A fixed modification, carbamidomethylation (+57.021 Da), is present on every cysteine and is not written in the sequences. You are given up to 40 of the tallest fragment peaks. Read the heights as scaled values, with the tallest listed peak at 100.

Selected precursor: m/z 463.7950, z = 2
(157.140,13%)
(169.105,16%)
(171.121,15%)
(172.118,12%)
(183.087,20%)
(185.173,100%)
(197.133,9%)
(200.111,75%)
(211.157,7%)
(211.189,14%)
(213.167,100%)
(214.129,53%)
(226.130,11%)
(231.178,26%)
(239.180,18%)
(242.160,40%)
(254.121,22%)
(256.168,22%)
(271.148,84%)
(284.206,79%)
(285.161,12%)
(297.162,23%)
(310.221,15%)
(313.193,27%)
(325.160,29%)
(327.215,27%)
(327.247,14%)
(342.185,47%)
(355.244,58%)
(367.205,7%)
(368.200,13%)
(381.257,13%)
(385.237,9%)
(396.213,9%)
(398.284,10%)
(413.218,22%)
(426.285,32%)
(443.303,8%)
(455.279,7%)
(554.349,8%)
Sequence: LVAAAQAALV [confident]
PTMs: none
Share of listed intensity explained: 60%
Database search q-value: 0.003
From protein: Albumin (ALB, P49822)
Taxon: Canis lupus
Peak labels: a2 185.173; b2 213.167; int. AAA 214.129; y2 231.178; int. VAA 242.160; int. AAQ 271.148; b3 284.206; int. VAAA 313.193; a4 327.247; int. AAAQ 342.185; b4 355.244; a5 398.284; b5 426.285; b6 554.349

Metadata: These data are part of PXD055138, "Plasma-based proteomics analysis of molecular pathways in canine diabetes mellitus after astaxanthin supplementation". Organism(s): Canis lupus familiaris. Conditions of this sample: material: blood plasma (pooled within group); health: diabetes mellitus; time: day 0; method: nano-LC C18, positive mode, Q-TOF compact, label-free. The digest was prepared with trypsin.